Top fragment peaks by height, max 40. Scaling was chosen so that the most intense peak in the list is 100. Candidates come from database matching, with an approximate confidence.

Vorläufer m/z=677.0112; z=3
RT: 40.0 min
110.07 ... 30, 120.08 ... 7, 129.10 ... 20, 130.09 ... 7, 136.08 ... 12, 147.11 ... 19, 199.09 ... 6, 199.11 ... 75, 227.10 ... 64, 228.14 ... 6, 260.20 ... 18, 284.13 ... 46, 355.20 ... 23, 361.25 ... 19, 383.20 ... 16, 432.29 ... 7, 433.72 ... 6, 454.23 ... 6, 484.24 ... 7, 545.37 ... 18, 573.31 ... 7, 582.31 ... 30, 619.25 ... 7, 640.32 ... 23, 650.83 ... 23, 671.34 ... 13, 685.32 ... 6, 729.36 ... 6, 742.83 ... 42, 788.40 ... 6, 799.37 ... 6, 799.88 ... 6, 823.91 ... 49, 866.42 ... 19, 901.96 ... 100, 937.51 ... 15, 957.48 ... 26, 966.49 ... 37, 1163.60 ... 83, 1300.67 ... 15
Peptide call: PEGVAFQHPENYDLATLK - 99%
Modifications: none | Formula: C92H137N23O29 | Precursor mass error: +8.1 ppm | Precursor neutral mass: 2028.012 Da
Fragment annotation:
- y1, 147.11
- y2, 260.20
- y3, 361.25
- y4, 432.29
- y5, 545.37
- y8, 937.51
- y10, 1163.60
- y10++, 582.31
- y11, 1300.67
- y11++, 650.83
- y13++, 788.40
- y14++, 823.91
- y16++, 901.96
- y17++, 966.49
- b2, 227.10
- b3, 284.13
- b4, 383.20
- b5, 454.23
- b7, 729.36
- b8, 866.42
- b8++, 433.72
- b12++, 685.32
- b13++, 742.83
- b14++, 799.37
- y1-H2O, 129.10
- y1-NH3, 130.09
- y17-H2O++, 957.48
- a2, 199.11
- a4, 355.20
- precursor-NH3+++, 671.34
- int GVA, 228.14
- int AFQH, 484.24
- imm(H), 110.07
- imm(F), 120.08
- imm(Y), 136.08

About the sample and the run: The sample derives from Homo sapiens. Ion dissociation was performed by HCD.